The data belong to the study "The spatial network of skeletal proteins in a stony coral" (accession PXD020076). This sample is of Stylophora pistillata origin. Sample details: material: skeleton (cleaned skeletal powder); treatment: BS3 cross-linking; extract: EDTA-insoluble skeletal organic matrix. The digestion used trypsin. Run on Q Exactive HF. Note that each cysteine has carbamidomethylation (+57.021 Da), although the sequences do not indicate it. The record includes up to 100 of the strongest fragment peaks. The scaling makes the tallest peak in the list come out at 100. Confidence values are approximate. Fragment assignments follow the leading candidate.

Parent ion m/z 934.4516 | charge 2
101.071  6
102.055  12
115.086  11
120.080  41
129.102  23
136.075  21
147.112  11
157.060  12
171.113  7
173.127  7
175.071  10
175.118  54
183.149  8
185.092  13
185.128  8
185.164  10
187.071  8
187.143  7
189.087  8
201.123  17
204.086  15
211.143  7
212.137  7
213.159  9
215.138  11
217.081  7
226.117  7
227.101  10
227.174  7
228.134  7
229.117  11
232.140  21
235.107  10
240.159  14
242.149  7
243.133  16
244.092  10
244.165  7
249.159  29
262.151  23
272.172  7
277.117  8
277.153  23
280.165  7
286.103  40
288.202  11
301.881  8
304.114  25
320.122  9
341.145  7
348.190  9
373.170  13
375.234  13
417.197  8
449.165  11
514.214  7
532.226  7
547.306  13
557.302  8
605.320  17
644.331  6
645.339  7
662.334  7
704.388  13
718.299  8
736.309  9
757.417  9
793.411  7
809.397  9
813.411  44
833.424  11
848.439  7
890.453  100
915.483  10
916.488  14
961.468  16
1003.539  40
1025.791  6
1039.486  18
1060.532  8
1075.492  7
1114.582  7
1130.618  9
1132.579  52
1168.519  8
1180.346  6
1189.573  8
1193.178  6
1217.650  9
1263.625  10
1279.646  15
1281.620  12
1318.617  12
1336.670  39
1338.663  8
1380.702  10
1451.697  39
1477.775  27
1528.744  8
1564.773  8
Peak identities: 175.118 y1 +R, 262.151 y2 +S, 375.234 y3 +I, 605.320 y5 +TE, 704.388 y6 +V, 833.424 y7 +E, 890.453 y8 +G, 1003.539 y9 +I, 1132.579 y10 +E, 1279.646 y11 +F, 1336.670 y12 +G, 1451.697 y13 +D, 1564.773 y14 +L, 175.071 b2 +SS, 304.114 b3 +E, 417.197 b4 +L, 532.226 b5 +D, 736.309 b7 +GF, 1114.582 y10-H2O, 157.060 b2-H2O, 286.103 b3-H2O, 514.214 b5-H2O, 718.299 b7-H2O, 171.113 internal IG, 173.127 internal VT-CO, 187.071 internal GE, 189.087 internal SE-CO, 201.123 internal VT, 215.138 internal EL-CO, 217.081 internal SE, 229.117 internal LD, 243.133 internal EL, 277.117 internal FE, 320.122 internal DGF, 449.165 internal DGFE, 102.055 E immonium, 120.080 F immonium
Suggested sequence: SSELDGFEIGEVTEISR (confidence 99%)
Modifications: none
Chemical formula: C79H126N20O32
Monoisotopic mass: 1866.8847 Da
Precursor mass error: +2.1 ppm
Explained intensity: 51%
Bonds covered: 14 of 16
Protein: Vitellogenin (AWC38_SpisGene2954, A0A2B4SSW5)
Position in protein: 806-822
Order taken from the database: T13-E14